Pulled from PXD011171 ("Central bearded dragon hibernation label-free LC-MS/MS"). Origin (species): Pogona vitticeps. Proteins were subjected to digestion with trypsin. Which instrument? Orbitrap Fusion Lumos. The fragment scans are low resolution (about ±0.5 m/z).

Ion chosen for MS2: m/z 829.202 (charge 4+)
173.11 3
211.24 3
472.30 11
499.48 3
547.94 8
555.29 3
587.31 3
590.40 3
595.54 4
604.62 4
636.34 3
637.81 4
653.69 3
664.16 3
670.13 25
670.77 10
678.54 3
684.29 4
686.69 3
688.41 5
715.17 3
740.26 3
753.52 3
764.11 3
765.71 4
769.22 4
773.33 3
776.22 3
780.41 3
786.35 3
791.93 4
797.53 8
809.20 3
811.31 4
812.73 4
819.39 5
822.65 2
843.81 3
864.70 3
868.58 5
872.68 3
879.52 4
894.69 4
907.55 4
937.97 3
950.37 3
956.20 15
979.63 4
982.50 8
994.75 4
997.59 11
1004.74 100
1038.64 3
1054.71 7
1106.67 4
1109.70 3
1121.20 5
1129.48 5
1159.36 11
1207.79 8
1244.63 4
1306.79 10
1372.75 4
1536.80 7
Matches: {"TVNQKLLAEPLVPPQLTVKDFYMTDPISR": "99%"}
PTMs: none
Elemental formula: C151H245N37O44S
Matched intensity: 63%
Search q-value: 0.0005
Source protein: NADH-ubiquinone oxidoreductase 75 kDa subunit, mitochondrial (NDUFS1, A0ABM5EMY0)
Location: 675-703
Organism: Pogona vitticeps
Measured neutral mass: 3312.779 Da
Residues whose order the peaks leave open: T1-L6, Q15-K19, P26-R29
Fragment matches: 472.30 (y4); 587.31 (y5); 688.41 (y6); 819.39 (y7); 982.50 (y8); 1129.48 (y9); 1244.63 (y10); 907.55 (y15++); 956.20 (y16++); 1004.74 (y17++); 670.13 (y17+++); 1159.36 (y20++); 684.29 (b6); 797.53 (b7); 868.58 (b8); 997.59 (b9); 499.48 (b9++); 547.94 (b10++); 1207.79 (b11); 1306.79 (b12); 979.63 (b9-H2O); 173.11 (a2)